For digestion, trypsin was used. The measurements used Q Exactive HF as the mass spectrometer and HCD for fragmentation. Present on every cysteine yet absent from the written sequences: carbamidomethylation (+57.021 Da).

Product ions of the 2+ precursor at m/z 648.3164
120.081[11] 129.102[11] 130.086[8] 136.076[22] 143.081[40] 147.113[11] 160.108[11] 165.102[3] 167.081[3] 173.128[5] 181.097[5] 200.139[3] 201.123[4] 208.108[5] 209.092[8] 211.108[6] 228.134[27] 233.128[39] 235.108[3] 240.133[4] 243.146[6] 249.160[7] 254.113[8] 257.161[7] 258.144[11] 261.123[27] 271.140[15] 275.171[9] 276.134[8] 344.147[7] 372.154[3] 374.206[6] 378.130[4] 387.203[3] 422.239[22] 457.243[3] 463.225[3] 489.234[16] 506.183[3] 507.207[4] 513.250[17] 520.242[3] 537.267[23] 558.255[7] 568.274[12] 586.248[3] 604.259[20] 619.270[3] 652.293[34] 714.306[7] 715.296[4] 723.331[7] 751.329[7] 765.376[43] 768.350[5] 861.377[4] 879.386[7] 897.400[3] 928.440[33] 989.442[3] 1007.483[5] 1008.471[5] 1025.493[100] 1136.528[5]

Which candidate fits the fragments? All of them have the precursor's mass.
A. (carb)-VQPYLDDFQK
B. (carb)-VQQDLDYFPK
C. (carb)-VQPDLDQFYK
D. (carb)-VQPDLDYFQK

Result: A, (carb)-VQPYLDDFQK. Matched b and y ions stand at 11 for A, 5 for B, 7 for C and 8 for D.

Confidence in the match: 85%
Fragment annotation:
- 120.081: Imm-F
- 129.102: y1-H2O
- 130.086: y1-NH3
- 136.076: Imm-Y
- 143.081: b1
- 147.113: y1
- 233.128: internal PY-CO
- 243.146: a2
- 254.113: b2-NH3
- 257.161: y2-H2O
- 258.144: y2-NH3
- 261.123: internal PY
- 271.140: b2
- 275.171: y2
- 276.134: internal FQ
- 344.147: internal LDD
- 374.206: internal PYL
- 378.130: internal DDF
- 422.239: y3
- 489.234: internal PYLD
- 507.207: internal YLDD
- 513.250: y8++
- 520.242: y4-NH3
- 537.267: y4
- 568.274: y9-H2O++
- 604.259: internal PYLDD
- 652.293: y5
- 751.329: internal PYLDDF
- 765.376: y6
- 928.440: y7
- 1007.483: y8-H2O
- 1008.471: y8-NH3
- 1025.493: y8
- 1136.528: y9-NH3